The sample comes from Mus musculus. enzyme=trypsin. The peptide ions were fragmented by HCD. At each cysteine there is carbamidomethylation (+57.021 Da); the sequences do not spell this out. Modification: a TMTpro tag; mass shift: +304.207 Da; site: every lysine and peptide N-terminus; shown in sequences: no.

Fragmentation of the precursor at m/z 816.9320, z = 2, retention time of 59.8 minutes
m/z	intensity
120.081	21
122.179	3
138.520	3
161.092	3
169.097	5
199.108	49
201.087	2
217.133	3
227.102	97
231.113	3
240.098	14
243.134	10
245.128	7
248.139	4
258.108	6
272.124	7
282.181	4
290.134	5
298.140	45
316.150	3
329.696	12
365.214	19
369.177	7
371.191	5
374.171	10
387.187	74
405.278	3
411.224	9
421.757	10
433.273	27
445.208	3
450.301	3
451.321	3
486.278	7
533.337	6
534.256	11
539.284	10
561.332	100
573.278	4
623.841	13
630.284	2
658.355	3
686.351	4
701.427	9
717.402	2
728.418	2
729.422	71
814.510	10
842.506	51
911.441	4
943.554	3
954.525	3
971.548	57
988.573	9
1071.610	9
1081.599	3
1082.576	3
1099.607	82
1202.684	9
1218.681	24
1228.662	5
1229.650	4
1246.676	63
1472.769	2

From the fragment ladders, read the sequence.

In neutral form, the 2+ precursor at m/z 816.9320 has a mass of 1631.849 Da.

y fragments, read from the C-terminus, starting with one water and one proton (19.018):
y2 161.092: +142.074 = possibly A + A
y3 290.134: +129.042 = E
y4 387.187: +97.053 = P
y5 534.256: +147.069 = F
Gap from the last y ion to MH+: 1098.60 = a gap, left open

b ions, from the N-terminus, starting at a proton (1.007):
b1 433.273: +432.266 = Q with the terminal +304.21
b2 561.332: +128.059 = Q
b4 729.422: +168.090 = a gap consistent with A + P
b5 842.506: +113.084 = L/I
b6 971.548: +129.042 = E
b7 1099.607: +128.059 = Q
b8 1246.676: +147.069 = F
b10 1472.769: +226.093 = a gap consistent with E + P
Between the last b ion and the whole peptide (MH+ - H2O): 142.08 = possibly A + A

Sequence with mass gaps: QQ[168.090]LEQFPE[142.074]. I and L are not distinguished.

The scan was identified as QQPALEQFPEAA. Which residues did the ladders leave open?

Gap 168.090 -> PA (168.090)
Gap 142.074 -> AA (142.074)
Calculated mass 1631.848 Da; observed 1631.849 Da.

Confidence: high
Peak assignments:
120.081  F immonium
161.092  y2+
169.097  int(PA)
199.108  int(PE-CO)
201.087  int(EA)
217.133  int(FP-CO)
227.102  int(PE)
240.098  int(EQ-H2O)
243.134  int(LE)
245.128  int(FP)
258.108  int(EQ)
272.124  y3-H2O+
282.181  int(PAL)
290.134  y3+
298.140  int(PEA)
369.177  y4-H2O+
371.191  int(LEQ)
374.171  int(FPE)
387.187  y4+
405.278  a1+
411.224  int(PALE)
433.273  b1+
445.208  int(FPEA)
533.337  a2+
534.256  y5+
539.284  int(PALEQ)
561.332  b2+
686.351  int(PALEQF)
701.427  a4+
729.422  b4+
814.510  a5+
842.506  b5+
943.554  a6+
954.525  b6-NH3+
971.548  b6+
1071.610  a7+
1081.599  b7-H2O+
1082.576  b7-NH3+
1099.607  b7+
1218.681  a8+
1228.662  b8-H2O+
1229.650  b8-NH3+
1246.676  b8+
1472.769  b10+